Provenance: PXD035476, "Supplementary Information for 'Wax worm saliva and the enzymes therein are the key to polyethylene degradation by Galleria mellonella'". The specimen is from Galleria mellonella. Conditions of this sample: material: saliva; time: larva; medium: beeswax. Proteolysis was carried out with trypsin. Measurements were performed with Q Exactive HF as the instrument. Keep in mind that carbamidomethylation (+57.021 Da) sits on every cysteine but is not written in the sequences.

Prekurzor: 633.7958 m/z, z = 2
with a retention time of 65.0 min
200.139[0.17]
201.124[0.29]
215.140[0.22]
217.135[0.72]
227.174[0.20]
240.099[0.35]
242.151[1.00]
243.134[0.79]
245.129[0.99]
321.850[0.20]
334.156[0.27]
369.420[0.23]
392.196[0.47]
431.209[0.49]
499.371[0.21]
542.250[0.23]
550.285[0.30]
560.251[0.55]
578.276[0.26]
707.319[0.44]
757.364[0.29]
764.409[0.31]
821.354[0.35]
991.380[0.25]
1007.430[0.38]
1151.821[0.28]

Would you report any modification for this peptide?
Negative.

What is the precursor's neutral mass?
1265.577 Da, i.e. (m/z − 1.00728) × 2.

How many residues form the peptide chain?
Residues: 10.

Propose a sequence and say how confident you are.
FPFWENGEQL (prob. 98%)

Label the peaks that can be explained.
245.129: b2 | 392.196: b3 | 578.276: b4 | 707.319: b5 | 821.354: b6 | 1007.430: b8 | 242.151: y2-H2O | 243.134: y2-NH3 | 542.250: y5-H2O | 217.135: a2 | 550.285: a4 | 334.156: internal-FW | 431.209: internal-PFW | 560.251: internal-PFWE

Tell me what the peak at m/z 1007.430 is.
Ion b8 is the peak at m/z 1007.430: the first 8 residues (FPFWENGE), charge 1+.

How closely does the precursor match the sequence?
With a calculated m/z of 633.7931, the error comes to +4.2 ppm.